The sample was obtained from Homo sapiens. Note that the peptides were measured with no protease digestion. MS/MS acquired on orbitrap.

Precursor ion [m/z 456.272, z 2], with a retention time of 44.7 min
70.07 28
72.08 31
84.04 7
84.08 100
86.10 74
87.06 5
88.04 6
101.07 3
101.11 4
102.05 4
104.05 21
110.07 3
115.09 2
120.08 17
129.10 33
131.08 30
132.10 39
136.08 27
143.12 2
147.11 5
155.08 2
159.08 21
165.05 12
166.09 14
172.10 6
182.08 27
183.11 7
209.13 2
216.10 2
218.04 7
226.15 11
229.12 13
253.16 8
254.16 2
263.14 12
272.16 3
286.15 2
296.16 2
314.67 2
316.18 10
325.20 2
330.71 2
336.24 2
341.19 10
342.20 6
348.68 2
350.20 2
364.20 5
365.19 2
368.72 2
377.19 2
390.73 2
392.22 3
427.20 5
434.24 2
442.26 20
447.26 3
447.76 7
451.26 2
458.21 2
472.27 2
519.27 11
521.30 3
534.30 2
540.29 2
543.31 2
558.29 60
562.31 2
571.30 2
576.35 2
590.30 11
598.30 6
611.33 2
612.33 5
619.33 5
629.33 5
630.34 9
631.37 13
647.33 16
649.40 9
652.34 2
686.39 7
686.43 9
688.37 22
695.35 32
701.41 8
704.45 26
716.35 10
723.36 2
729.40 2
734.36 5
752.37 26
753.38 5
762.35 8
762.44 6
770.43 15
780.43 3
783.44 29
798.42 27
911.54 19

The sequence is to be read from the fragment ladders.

Precursor: m/z 456.272; charge: 2+; neutral mass: 910.529 Da.

Series: y; read from: C-terminus; start: water plus a proton (19.018):
y1 132.10: +113.08 = L/I
y2 263.14: +131.04 = M
y 558.29: +295.15 = residues not identified by this step
y 686.39: +128.10 = K
y 783.44: +97.05 = P
Delta mass, final y ion to intact peptide (MH+): 128.10 = K

Starting from a proton (1.007), the b series reads from the N-terminus:
b2 226.15: +225.14 = a mass that would fit K + P
b 649.40: +423.25 = residues not identified by this step
Last b ion to whole peptide (MH+, less water): 244.13 = a mass that would fit F + P, or L/I + M

Partial sequence: KPK[gap 295.15]ML. Leu and Ile weigh the same, so both are written L.

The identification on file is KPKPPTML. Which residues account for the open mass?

PPT weighs 295.153, for the gap of 295.15.
Calculated mass 910.531 Da; observed 910.529 Da.

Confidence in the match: firm
Peak annotations: P immonium 70.07 | K-NH3 immonium 84.08 | L/I immonium 86.10 | a1+ 101.11 | M immonium 104.05 | y1+ 132.10 | b2-NH3+ 209.13 | b2+ 226.15 | y2+ 263.14 | b6++ 325.20 | b3-H2O+ 336.24 | b7++ 390.73 | y7++ 392.22 | internal PPTM 427.20 | p-NH3++ 447.76 | internal PKPPT 521.30 | y5-H2O+ 540.29 | y5+ 558.29 | b6+ 649.40 | y6+ 686.39 | b7-H2O+ 762.44 | y7+ 783.44 | p+ 911.54